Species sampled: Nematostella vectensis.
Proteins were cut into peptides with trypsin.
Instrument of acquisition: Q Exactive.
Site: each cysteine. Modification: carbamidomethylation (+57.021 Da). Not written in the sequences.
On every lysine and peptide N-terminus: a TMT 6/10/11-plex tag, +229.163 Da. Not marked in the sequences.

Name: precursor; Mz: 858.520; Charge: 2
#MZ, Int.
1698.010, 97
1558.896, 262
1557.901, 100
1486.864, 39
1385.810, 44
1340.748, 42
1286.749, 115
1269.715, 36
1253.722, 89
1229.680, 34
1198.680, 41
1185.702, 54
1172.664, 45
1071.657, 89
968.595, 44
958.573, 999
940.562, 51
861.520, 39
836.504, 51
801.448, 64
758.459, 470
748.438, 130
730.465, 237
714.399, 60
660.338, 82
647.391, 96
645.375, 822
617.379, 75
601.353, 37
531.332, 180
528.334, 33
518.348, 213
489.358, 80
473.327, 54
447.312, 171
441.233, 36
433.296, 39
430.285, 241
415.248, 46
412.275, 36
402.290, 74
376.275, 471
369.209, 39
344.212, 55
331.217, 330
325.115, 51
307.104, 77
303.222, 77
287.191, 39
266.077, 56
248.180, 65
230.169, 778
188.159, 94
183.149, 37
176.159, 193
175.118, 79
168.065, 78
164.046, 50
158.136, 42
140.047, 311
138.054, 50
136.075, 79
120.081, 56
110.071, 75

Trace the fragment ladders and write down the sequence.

Precursor m/z = 858.520, charge = 2+, neutral mass = 1715.025 Da.

From a start of water plus a proton (19.018), the y ions read from the C-terminal end:
y1 376.275: +357.257 = K(+229.16)
y2 447.312: +71.037 = A
y3 518.348: +71.036 = A
y4 647.391: +129.043 = E
y5 748.438: +101.047 = T
y6 861.520: +113.082 = L/I
y7 958.573: +97.053 = P
y8 1071.657: +113.084 = L/I
y9 1185.702: +114.045 = N
y10 1286.749: +101.047 = T
y11 1385.810: +99.061 = V
Beyond the last y ion, up to the whole peptide (MH+): 330.22 = T with the terminal +229.16

For the b series, read from the N-terminus and start from a proton (1.007):
b1 331.217: +330.210 = T with the terminal +229.16
b2 430.285: +99.068 = V
b3 531.332: +101.047 = T
b4 645.375: +114.043 = N
b5 758.459: +113.084 = L/I
b7 968.595: +210.136 = a gap consistent with L/I + P
b9 1198.680: +230.085 = a gap consistent with E + T
b10 1269.715: +71.035 = A
b11 1340.748: +71.033 = A
End of the b ladder to MH+ - H2O: 357.27 = K(+229.16)

Matched peptide: TVTNIPLTEAAK. Calculated mass: 1715.023 Da. The steps do not tell L from I, so the letters chosen there are not shown by the ladders.

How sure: 99%
Ion assignments: y1+ (376.275); y2+ (447.312); y3+ (518.348); y4+ (647.391); y5+ (748.438); y6+ (861.520); y7+ (958.573); y8+ (1071.657); y9+ (1185.702); y10+ (1286.749); y11+ (1385.810); b1+ (331.217); b2+ (430.285); b3+ (531.332); b4+ (645.375); b5+ (758.459); b7+ (968.595); b9+ (1198.680); b10+ (1269.715); b11+ (1340.748); y7-H2O+ (940.562); b2-H2O+ (412.275); a1+ (303.222); a2+ (402.290); a4+ (617.379); a5+ (730.465); internal PLTE (441.233); tag ion (230.169)